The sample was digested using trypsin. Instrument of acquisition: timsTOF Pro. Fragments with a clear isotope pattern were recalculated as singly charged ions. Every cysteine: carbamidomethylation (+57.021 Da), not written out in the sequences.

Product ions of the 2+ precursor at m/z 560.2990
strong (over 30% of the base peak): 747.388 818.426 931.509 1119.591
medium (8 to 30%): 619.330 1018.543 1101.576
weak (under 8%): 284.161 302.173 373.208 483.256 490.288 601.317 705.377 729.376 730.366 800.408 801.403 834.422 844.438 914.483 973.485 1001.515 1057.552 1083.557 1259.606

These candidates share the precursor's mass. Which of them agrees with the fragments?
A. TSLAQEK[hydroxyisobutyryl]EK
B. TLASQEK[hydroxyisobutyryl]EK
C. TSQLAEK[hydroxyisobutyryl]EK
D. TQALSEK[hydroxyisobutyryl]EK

Answer: A

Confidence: 90%
Assignments: {"b3-H2O": 284.161, "b3": 302.173, "b4": 373.208, "b5-H2O": 483.256, "y3": 490.288, "y4-H2O": 601.317, "y4": 619.330, "y5-H2O": 729.376, "y5-NH3": 730.366, "y5": 747.388, "y6-H2O": 800.408, "y6-NH3": 801.403, "y6": 818.426, "b7": 844.438, "y7-NH3": 914.483, "y7": 931.509, "b8": 973.485, "y8-NH3": 1001.515, "y8": 1018.543, "p": 1119.591}